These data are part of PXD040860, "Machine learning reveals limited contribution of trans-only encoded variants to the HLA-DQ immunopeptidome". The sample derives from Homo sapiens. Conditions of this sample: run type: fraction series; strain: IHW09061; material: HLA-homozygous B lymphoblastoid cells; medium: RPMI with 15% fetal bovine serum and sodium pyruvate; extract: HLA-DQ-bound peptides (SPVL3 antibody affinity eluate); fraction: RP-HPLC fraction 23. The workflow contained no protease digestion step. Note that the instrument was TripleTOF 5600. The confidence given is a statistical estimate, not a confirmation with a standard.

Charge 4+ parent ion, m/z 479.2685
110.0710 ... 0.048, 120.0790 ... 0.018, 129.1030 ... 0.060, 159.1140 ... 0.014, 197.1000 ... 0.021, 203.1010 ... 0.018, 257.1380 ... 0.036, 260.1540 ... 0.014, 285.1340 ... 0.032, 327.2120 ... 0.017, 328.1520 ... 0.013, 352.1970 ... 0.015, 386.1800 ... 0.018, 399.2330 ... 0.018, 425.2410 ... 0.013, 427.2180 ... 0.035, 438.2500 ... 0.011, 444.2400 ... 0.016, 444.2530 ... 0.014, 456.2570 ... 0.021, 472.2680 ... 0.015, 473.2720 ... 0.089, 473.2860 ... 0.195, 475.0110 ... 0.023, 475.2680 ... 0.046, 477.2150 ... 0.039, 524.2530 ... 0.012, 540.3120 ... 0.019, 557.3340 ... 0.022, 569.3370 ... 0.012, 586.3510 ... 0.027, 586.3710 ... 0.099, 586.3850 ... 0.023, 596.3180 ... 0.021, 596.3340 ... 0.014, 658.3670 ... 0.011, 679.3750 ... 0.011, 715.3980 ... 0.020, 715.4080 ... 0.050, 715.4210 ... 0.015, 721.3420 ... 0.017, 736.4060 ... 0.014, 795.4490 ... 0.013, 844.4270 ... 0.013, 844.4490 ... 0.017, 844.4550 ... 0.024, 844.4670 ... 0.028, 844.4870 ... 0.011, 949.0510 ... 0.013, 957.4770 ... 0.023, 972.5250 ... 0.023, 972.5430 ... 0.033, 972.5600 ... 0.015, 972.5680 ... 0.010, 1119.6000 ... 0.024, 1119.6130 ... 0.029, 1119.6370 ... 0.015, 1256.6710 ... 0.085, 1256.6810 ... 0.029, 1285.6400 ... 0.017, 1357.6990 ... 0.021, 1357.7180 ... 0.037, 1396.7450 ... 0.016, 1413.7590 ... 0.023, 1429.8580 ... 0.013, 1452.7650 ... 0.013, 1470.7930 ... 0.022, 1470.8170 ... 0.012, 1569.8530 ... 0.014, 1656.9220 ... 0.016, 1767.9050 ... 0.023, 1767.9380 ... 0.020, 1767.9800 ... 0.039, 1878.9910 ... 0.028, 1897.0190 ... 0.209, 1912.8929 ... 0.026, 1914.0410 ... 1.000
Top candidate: KESVITHFKEEIGRLQ, probability 99%
Modifications: none | From protein: Tax1-binding protein 1 (TAX1BP1, Q86VP1) | Protein positions: 311-326 | Species: Homo sapiens | Measured neutral mass: 1913.045 Da
Marked peaks:
473.2860: y4
586.3710: y5
715.4080: y6
844.4550: y7
972.5430: y8
1119.6130: y9
1256.6710: y10
1357.7180: y11
679.3750: y11++
1470.8170: y12
1569.8530: y13
1656.9220: y14
444.2400: b4
557.3340: b5
658.3670: b6
795.4490: b7
1767.9800: b15
399.2330: y3-NH3
456.2570: y4-NH3
569.3370: y5-NH3
1767.9380: y15-H2O
328.1520: b3-NH3
427.2180: b4-NH3
540.3120: b5-NH3
475.0110: precursor-NH3++++
1914.0410: precursor
327.2120: int IGR
352.1970: int ITH
110.0710: immonium H
120.0790: immonium F